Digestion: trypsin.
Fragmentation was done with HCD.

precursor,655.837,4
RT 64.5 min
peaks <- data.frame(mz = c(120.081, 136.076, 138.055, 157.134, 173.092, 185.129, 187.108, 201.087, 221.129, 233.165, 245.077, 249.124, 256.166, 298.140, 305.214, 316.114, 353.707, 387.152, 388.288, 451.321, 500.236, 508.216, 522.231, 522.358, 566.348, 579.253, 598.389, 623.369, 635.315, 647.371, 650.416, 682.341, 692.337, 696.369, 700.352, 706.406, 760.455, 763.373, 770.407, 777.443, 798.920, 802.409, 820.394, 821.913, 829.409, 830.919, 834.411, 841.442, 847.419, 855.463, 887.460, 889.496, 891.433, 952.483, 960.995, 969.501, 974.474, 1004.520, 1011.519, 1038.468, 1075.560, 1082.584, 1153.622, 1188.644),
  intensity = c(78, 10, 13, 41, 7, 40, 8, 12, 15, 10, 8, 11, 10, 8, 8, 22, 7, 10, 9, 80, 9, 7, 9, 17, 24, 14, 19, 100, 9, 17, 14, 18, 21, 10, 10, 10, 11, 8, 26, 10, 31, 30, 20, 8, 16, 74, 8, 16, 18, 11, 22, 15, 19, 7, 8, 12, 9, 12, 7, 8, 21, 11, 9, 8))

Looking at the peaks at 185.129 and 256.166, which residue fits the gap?
With a residue mass of 71.037, alanine (A) matches the gap of 71.037.

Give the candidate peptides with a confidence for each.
{"LAAEDVTFIGPDTHAIQAM[Oxidation]GDK[TMTpro]": 0.99}

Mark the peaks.
120.08 F immonium
157.13 a2
173.09 int(AE-28)
185.13 b2
201.09 int(AE)
221.13 int(TF-28)
245.08 int(ED)
249.12 int(TF)
256.17 b3
305.21 intact tag
316.11 int(AED)
387.15 int(AAED)
451.32 y1
500.24 b5
522.23 int(PDTHA)
566.35 y2
623.37 y3
635.32 int(PDTHAI)
682.34 b7-18
696.37 y10^2
700.35 b7
706.41 y4-64
770.41 y4
777.44 y5-64
798.92 y13-64^2
802.41 y12^2
821.91 y13-18^2
829.41 b8-18
830.92 y13^2
841.44 y5
847.42 b8
855.46 y14-64^2
887.46 y14^2
961.00 y15^2
969.50 y6
1011.52 y16^2
1082.58 y7
1153.62 y8

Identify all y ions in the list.
y1, y2, y3, y4, y5, y6, y7, y8, y10, y12, y13, y14, y15 and y16.

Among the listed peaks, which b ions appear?
b2, b3, b5, b7 and b8.

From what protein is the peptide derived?
Propionyl-CoA carboxylase alpha chain, mitochondrial (Pcca, Q91ZA3), residues 152 to 173.

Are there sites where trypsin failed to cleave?
None present.